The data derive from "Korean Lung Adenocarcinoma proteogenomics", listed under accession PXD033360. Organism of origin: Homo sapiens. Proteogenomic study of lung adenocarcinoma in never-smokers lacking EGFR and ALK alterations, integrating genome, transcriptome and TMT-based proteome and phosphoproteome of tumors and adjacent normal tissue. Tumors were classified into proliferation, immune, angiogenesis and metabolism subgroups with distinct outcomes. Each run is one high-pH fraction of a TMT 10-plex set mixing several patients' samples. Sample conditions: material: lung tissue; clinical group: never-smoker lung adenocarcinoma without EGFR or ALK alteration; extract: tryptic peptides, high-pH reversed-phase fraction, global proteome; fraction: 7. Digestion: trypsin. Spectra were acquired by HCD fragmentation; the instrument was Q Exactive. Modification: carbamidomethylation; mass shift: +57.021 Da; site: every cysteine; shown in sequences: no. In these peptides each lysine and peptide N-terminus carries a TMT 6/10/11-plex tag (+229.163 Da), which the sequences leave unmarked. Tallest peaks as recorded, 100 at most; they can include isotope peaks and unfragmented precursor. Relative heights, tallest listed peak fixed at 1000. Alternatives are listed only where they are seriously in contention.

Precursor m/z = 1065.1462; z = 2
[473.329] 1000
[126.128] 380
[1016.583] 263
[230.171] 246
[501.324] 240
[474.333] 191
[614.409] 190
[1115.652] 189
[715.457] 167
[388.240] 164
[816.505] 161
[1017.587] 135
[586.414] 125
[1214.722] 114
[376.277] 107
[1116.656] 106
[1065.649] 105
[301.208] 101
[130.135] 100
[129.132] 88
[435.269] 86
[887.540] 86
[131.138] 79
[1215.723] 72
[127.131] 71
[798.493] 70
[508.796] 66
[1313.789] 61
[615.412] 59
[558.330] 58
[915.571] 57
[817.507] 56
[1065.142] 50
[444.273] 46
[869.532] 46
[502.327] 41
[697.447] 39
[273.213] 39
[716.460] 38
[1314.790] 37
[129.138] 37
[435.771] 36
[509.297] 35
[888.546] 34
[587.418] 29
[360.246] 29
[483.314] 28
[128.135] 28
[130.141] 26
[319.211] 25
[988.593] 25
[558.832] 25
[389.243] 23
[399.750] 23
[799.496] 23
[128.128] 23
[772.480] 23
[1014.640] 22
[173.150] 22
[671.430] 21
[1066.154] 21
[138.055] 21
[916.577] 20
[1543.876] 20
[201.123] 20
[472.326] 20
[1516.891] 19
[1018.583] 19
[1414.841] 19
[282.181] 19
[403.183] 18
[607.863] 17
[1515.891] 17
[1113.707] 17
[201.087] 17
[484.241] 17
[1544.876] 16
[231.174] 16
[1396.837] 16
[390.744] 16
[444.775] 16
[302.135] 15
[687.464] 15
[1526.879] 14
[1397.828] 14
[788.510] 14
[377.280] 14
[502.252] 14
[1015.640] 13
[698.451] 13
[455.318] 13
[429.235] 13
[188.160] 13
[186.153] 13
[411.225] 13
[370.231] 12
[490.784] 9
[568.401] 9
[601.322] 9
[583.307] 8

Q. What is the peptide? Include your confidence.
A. ASLLTTAEVVVTEIPK (99%)

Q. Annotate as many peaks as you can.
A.
y2: 473.33
reporter ion: 126.13
b8: 1016.58
cleaved tag: 230.17
b3: 501.32
y2 isotope: 474.33
b4: 614.41
b9: 1115.65
b5: 715.46
b2: 388.24
b6: 816.51
b8 isotope: 1017.59
y3: 586.41
b10: 1214.72
y1: 376.28
b9 isotope: 1116.66
p++ isotope: 1065.65
b1: 301.21
reporter ion: 130.14
reporter ion: 129.13
b7: 887.54
reporter ion: 131.14
b10 isotope: 1215.72
reporter ion: 127.13
b6-H2O: 798.49
b11: 1313.79
b4 isotope: 615.41
y6: 915.57
b6 isotope: 817.51
p++: 1065.14
b7-H2O: 869.53
b3 isotope: 502.33
b5-H2O: 697.45
a1: 273.21
b5 isotope: 716.46
b11 isotope: 1314.79
reporter ion: 129.14
b7 isotope: 888.55
y3 isotope: 587.42
a2: 360.25
b3-H2O: 483.31
reporter ion: 128.14
reporter ion: 130.14
a8: 988.59
b2 isotope: 389.24
b6-H2O isotope: 799.50
reporter ion: 128.13
y7: 1014.64
p++ 2nd isotope: 1066.15
y6 isotope: 916.58
b13: 1543.88
internal-SL: 201.12
y12 isotope: 1516.89
b8 2nd isotope: 1018.58
b12: 1414.84
internal-TTAE: 403.18
y12: 1515.89
y8: 1113.71
internal-AE: 201.09
b13 isotope: 1544.88
cleaved tag isotope: 231.17
b12-H2O: 1396.84
internal-TAE: 302.14
a5: 687.46
b12-H2O isotope: 1397.83
a6: 788.51
y1 isotope: 377.28
y7 isotope: 1015.64
b5-H2O isotope: 698.45
y2-H2O: 455.32
internal-VVTE: 429.24
b2-H2O: 370.23
y3-H2O: 568.40

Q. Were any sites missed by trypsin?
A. Missed cleavages: none.

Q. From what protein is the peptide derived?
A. 60 kDa heat shock protein, mitochondrial (HSPD1, P10809), residues 536 to 551.

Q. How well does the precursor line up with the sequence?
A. The mass error is +0.8 ppm, as the calculated m/z is 1065.1453.

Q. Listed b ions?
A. b1, b2, b3, b4, b5, b6, b7, b8, b9, b10, b11, b12 and b13.